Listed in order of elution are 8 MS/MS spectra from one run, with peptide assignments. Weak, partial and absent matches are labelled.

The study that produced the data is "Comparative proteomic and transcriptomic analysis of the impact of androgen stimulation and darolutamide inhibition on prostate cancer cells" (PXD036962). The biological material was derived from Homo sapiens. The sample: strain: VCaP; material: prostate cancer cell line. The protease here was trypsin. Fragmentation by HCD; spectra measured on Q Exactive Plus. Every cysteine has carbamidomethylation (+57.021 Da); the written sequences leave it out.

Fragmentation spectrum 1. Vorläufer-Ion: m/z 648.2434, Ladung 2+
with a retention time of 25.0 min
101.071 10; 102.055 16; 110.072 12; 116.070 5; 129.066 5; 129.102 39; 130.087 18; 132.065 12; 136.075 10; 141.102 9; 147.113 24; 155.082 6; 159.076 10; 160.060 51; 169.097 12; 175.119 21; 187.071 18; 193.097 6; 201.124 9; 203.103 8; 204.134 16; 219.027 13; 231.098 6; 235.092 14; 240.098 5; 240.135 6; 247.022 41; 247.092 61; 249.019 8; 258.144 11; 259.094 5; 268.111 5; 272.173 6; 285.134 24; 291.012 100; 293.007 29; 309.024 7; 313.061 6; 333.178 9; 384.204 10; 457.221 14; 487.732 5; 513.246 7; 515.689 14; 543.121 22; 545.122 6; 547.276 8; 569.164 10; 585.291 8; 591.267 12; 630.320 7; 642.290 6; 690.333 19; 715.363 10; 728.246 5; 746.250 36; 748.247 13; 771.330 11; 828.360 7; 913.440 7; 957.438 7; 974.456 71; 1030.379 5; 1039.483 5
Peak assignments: no assignments
Proposed sequence: no peptide assigned

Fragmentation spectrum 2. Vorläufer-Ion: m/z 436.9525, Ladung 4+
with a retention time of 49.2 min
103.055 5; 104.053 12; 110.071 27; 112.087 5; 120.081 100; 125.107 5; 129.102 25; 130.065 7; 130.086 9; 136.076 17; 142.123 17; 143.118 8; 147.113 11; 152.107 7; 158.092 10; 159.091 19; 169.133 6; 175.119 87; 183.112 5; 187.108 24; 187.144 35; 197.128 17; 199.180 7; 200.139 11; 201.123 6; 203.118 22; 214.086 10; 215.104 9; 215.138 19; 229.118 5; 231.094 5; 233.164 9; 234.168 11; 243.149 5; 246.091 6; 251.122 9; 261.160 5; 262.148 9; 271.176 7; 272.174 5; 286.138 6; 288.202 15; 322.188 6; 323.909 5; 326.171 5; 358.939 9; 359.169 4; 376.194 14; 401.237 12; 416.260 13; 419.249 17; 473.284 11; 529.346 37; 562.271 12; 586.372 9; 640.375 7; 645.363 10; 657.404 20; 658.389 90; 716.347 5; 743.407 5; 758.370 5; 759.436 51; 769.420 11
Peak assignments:
175.119,y1 +R
262.148,y2 +S
376.194,y3 +N
562.271,y4 +W
158.092,y1-NH3
359.169,y3-NH3
716.347,y6-CH4SO
251.122,a2
104.053,imm(M)
110.071,imm(H)
112.087,imm(R-NH3)
120.081,imm(F)
159.091,imm(W)
Proposed sequence: FMNLANHHAM(ox)WNSR (likely, 70%); FM(ox)NLANHHAMWNSR (long shot, 20%)
Same sequence; the site is what is uncertain.

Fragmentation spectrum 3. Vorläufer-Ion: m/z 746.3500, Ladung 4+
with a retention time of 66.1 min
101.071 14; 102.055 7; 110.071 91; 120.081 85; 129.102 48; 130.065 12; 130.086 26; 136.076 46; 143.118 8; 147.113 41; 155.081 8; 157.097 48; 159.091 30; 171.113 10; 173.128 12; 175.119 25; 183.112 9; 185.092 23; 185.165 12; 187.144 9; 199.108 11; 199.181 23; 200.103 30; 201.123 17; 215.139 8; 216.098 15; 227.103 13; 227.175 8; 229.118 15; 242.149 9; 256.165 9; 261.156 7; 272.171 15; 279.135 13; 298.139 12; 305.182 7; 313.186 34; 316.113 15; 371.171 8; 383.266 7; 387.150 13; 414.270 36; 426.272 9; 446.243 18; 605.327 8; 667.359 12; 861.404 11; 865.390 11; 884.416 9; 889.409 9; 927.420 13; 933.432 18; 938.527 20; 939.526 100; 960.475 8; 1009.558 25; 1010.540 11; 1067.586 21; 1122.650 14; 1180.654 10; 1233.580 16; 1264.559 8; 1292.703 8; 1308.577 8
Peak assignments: no assignments
Proposed sequence: unknown

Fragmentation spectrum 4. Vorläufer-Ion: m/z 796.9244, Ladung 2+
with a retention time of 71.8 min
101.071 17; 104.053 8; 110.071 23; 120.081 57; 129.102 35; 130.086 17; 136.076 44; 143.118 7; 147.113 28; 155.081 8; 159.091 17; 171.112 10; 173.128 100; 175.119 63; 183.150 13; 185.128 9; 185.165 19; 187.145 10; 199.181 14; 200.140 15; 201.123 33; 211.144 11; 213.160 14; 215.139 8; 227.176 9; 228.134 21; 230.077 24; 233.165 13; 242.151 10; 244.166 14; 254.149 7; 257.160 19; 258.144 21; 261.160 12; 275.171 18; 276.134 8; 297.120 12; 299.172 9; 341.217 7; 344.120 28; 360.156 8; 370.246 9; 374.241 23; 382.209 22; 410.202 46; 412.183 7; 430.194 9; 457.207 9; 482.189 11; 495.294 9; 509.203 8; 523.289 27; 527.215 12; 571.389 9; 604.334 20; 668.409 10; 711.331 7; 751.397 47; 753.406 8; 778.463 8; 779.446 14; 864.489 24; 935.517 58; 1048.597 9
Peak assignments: no assignments
Proposed sequence: unidentified

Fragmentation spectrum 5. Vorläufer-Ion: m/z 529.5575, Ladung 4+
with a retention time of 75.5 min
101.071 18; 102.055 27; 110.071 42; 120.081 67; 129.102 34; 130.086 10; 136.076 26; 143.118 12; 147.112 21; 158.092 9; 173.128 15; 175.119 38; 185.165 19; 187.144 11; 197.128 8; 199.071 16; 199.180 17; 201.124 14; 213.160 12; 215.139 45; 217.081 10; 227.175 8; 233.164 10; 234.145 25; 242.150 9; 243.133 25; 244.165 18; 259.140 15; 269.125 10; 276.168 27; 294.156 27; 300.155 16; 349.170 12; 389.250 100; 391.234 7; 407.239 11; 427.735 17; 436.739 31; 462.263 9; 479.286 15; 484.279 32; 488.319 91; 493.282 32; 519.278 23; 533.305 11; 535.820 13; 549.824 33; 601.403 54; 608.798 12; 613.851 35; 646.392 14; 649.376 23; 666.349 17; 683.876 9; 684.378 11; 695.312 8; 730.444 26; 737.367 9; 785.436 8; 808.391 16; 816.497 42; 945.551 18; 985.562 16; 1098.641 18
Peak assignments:
175.119,y1 +R
276.168,y2 +T
389.250,y3 +L
488.319,y4 +V
601.403,y5 +L
730.444,y6 +E
294.156,b3 +GVH
407.239,b4 +I
785.436,b7 +LQH
436.739,b8^2 +S
985.562,b9 +L
493.282,b9^2
1098.641,b10 +I
549.824,b10^2
613.851,b11^2 +Q
649.376,b12^2 +A
462.263,b13^3 +S
158.092,y1-NH3
259.140,y2-NH3
427.735,b8-H2O^2
484.279,b9-H2O^2
683.876,b13-H2O^2
684.378,b13-NH3^2
129.102,a2
173.128,int SL-CO
185.165,int LV-CO
187.144,int LT-CO
197.128,int LT-H2O
199.071,int SE-H2O
199.180,int IL-CO
201.124,int SL
213.160,int LV
215.139,int LT
217.081,int SE
227.175,int IL
242.150,int LQ
101.071,imm(Q)
102.055,imm(E)
110.071,imm(H)
Proposed sequence: GVHILQHSLIQASELVLTR selected as M+1 (very likely, 90%)
Looks chimeric with: IEGLLAAFPK, charge 2, m/z 529.82; its peaks: y1 147.112, b2 243.133, y2 244.165, b3 300.155, y3 391.234, y5 533.305, y6 646.392, y8 816.497

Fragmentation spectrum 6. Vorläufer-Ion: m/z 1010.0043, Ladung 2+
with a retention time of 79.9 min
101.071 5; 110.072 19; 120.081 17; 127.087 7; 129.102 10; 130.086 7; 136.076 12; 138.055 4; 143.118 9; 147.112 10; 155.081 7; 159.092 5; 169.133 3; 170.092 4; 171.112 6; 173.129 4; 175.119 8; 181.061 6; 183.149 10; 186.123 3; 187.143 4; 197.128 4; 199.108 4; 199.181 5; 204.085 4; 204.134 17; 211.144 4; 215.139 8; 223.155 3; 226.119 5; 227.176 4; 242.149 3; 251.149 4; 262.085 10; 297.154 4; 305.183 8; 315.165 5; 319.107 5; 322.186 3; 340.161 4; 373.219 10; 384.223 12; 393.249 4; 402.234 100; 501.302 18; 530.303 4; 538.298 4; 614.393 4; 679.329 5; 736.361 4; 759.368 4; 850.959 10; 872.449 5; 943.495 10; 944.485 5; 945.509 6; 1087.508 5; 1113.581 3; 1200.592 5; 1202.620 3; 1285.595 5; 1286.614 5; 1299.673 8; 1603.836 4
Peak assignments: no assignments
Proposed sequence: unknown

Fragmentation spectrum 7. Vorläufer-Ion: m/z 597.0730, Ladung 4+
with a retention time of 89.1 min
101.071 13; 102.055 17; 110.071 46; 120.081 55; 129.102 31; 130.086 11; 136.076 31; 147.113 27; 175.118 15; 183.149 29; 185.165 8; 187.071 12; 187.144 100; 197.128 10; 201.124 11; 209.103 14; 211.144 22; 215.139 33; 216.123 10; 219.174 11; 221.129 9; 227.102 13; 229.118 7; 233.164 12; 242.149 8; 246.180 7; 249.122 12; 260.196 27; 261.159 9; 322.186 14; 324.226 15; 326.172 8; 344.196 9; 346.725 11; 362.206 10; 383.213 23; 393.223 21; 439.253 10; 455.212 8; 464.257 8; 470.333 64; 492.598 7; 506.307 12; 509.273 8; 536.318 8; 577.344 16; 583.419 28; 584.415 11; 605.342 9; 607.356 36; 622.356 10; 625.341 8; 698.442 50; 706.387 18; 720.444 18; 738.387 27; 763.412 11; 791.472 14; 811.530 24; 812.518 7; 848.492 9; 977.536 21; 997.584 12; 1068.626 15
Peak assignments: no assignments
Proposed sequence: not identified

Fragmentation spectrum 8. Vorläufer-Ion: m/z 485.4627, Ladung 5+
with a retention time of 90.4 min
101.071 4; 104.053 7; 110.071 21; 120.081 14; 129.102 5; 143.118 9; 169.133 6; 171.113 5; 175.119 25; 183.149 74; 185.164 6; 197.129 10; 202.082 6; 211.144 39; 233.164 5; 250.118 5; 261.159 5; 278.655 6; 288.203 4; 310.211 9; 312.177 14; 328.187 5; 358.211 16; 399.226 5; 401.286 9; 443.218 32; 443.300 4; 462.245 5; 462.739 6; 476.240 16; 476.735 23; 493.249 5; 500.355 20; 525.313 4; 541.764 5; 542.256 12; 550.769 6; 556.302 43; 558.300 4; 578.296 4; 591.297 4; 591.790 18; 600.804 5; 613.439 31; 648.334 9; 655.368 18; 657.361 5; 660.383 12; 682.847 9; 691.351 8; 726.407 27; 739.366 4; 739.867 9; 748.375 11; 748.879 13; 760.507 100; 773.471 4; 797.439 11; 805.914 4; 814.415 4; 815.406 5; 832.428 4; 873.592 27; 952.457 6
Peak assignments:
175.119,y1 +R
312.177,y2 +H
443.218,y3 +M
556.302,y4 +L
278.655,y4^2
655.368,y5 +V
328.187,y5^2
726.407,y6 +A
797.439,y7 +A
399.226,y7^2
493.249,b4
832.428,b7 +PEL
550.769,b9^2 +HM
814.415,b7-H2O
815.406,b7-NH3
952.457,b8-NH3
476.240,b8-H2O^2
476.735,b8-NH3^2
541.764,b9-H2O^2
542.256,b9-NH3^2
591.297,b10-H2O^2
591.790,b10-NH3^2
648.334,b11-NH3^2
691.351,b12-H2O^2
748.375,b13-H2O^2
101.071,a1
143.118,int AV-CO
171.113,int AV
202.082,int SN
462.245,int INHP
104.053,imm(M)
110.071,imm(H)
748.879,b13-H2O^2 M+1
Proposed sequence: QINHPELHMVLSNLAAVLMHR (near certain, 99%)